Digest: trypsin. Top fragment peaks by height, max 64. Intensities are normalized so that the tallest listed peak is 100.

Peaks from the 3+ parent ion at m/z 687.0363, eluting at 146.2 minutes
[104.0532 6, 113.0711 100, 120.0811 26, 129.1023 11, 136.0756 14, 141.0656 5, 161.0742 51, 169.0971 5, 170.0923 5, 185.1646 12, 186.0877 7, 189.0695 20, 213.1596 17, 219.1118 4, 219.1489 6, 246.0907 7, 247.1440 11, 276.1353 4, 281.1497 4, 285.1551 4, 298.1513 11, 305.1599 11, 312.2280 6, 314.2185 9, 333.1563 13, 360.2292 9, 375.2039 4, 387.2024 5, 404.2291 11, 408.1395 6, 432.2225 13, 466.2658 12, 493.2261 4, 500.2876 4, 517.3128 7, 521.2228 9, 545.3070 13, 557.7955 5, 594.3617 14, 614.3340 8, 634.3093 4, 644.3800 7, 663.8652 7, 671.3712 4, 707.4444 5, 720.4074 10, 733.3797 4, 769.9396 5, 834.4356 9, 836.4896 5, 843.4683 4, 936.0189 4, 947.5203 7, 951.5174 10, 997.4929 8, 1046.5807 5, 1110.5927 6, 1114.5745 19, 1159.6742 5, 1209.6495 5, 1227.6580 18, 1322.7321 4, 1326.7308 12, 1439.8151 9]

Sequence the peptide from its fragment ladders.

Charge 3+ and m/z 687.0363 put the neutral mass of the precursor at 2058.087 Da.

Series: y; read from: C-terminus; start: water plus a proton (19.018):
y2 281.1497: +262.1319 = a mass that would fit V + Y
y3 466.2658: +185.1161 = K(+57.02)
y4 594.3617: +128.0959 = K
y5 707.4444: +113.0827 = L/I
y6 836.4896: +129.0452 = E
y7 951.5174: +115.0278 = D
y8 1114.5745: +163.0571 = Y
y9 1227.6580: +113.0835 = L/I
y10 1326.7308: +99.0728 = V
y11 1439.8151: +113.0843 = L/I
From the last y ion up to MH+: 619.28 = a gap (residues unknown)

b series from the N-terminal end, starting value H+ (1.007):
b2 189.0695: +188.0622 = a mass that would fit G + M, or S + T
b3 246.0907: +57.0212 = G
b? 521.2228: +275.1321 = a mass that would fit F + Q, or K + M(+15.99)
b? 733.3797: +212.1569 = a mass that would fit L/I + V

Joining the ladders at b 521.2228 and y 1439.8151: 99.06 = V

Putting the steps together: (188.0622 Da)G(275.1321 Da)VLVLYDELKK[+57.0215](262.1319 Da). This is not a full sequence. L stands for leucine or isoleucine, which have the same mass.

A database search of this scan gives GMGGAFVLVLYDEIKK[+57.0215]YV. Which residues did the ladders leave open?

GM accounts for the 188.0622 gap (calc. 188.062).
GAF accounts for the 275.1321 gap (calc. 275.127).
YV accounts for the 262.1319 gap (calc. 262.132).
Total: 2058.086 Da calculated, 2058.087 Da from the precursor.

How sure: 0.85
Peak assignments: 161.0742 a2; 120.0811 F immonium; 189.0695 b2; 1114.5745 y8; 1227.6580 y9; 213.1596 internal VL; 594.3617 y4; 136.0756 Y immonium; 333.1563 internal GGAF; 466.2658 y3; 185.1646 internal VL-CO; 1326.7308 y10; 247.1440 internal FV; 951.5174 y7; 720.4074 y11 2+; 1439.8151 y11; 360.2292 internal FVL; 521.2228 b6; 314.2185 internal KK[+57.0215]; 614.3340 y9 2+; 246.0907 b3; 663.8652 y10 2+; 186.0877 internal GGA; 408.1395 internal YDE; 219.1489 internal FV-CO; 104.0532 M immonium; 312.2280 internal VLV; 1209.6495 y9-H2O; 707.4444 y5; 769.9396 y12 2+; 557.7955 y8 2+; 836.4896 y6; 375.2039 internal GAFV; 281.1497 y2; 219.1118 internal AF; 936.0189 y16 2+; 276.1353 internal GAF; 733.3797 b8; 493.2261 a6; 843.4683 y13 2+